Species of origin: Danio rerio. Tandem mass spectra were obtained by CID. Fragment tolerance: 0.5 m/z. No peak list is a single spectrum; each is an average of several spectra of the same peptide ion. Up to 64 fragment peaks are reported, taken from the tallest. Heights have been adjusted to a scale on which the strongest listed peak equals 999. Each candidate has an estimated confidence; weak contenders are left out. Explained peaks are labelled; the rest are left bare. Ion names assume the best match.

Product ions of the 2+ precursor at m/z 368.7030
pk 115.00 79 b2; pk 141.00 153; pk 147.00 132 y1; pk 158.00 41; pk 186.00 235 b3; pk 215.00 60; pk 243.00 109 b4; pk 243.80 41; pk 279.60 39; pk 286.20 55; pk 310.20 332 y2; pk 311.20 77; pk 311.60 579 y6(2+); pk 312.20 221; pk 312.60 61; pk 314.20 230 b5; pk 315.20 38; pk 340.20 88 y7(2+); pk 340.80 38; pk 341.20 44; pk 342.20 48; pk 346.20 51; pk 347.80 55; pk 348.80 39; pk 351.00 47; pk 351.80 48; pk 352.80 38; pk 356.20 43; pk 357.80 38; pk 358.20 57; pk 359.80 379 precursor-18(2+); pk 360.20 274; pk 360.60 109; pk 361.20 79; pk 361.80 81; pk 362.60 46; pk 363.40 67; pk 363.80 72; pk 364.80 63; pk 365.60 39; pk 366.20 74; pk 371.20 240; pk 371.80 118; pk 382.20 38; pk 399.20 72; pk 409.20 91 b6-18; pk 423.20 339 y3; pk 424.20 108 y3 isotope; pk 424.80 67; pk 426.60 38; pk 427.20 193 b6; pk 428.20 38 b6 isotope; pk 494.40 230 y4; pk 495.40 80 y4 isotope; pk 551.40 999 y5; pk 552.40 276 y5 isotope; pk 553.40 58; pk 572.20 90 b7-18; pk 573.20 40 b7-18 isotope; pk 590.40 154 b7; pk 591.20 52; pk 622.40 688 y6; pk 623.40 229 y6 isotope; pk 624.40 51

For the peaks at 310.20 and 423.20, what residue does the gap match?
A residue mass of 113.08, that of leucine or isoleucine (L/I), matches the observed gap of 113.00.

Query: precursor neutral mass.
From (m/z − 1.00728) × 2 we get 735.391 Da.

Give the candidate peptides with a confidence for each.
  GGAGAIYK, probability 99%